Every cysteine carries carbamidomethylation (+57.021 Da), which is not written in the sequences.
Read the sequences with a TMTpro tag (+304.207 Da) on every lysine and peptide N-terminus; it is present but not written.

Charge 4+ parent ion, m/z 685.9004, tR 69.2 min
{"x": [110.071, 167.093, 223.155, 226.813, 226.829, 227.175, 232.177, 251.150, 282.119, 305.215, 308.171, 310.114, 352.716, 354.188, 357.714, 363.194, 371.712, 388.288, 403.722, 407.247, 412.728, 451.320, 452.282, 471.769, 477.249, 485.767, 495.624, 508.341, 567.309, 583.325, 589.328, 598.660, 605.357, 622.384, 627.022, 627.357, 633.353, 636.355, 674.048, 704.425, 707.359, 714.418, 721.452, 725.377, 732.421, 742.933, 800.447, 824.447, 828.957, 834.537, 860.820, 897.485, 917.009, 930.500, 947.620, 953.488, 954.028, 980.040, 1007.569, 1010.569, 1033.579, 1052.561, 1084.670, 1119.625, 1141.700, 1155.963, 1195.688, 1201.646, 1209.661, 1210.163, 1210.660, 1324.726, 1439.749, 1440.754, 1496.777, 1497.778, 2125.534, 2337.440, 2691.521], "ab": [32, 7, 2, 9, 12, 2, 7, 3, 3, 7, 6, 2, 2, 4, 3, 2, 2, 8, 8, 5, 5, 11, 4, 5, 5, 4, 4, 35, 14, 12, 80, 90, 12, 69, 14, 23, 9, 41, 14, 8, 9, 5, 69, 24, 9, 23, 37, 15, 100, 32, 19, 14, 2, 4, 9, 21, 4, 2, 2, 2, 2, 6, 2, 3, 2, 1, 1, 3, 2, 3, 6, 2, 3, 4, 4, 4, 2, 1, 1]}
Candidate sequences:
#1 FDGTVEVKDGHLIVNGK - 0.99
Modifications: only the fixed ones | Elemental formula: C105[13C]21H205N25[15N]6O35 | Monoisotopic mass: 2739.5741 Da | Precursor error: -0.6 ppm | Share of listed intensity explained: 69% | Backbone bonds with an ion: 15 of 16 | Observed mass: 2739.572 Da | Order taken from the database: G3-T4
Peak labels: 110.07: H immonium, 223.16: int HL-CO, 227.18: int LI, 251.15: int HL, 305.22: tag ion, 308.17: int GHL, 310.11: int DGH, 352.72: y4-NH3^2+, 451.32: y1, 452.28: b1, 508.34: y2, 567.31: b2, 598.66: b11^3+, 605.36: y3-NH3, 622.38: y3, 636.36: b12^3+, 674.05: b13^3+, 704.43: y4-NH3, 721.45: y4, 725.38: b4, 742.93: b8^2+, 800.45: b9^2+, 824.45: b5, 828.96: b10^2+, 834.54: y5, 897.49: b11^2+, 947.62: y6, 953.49: b6, 954.03: b12^2+, 1010.57: b13^2+, 1052.56: b7, 1084.67: y7, 1141.70: y8

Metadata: The proteins underwent trypsin digestion. Acquisition instrument: Orbitrap Fusion Lumos.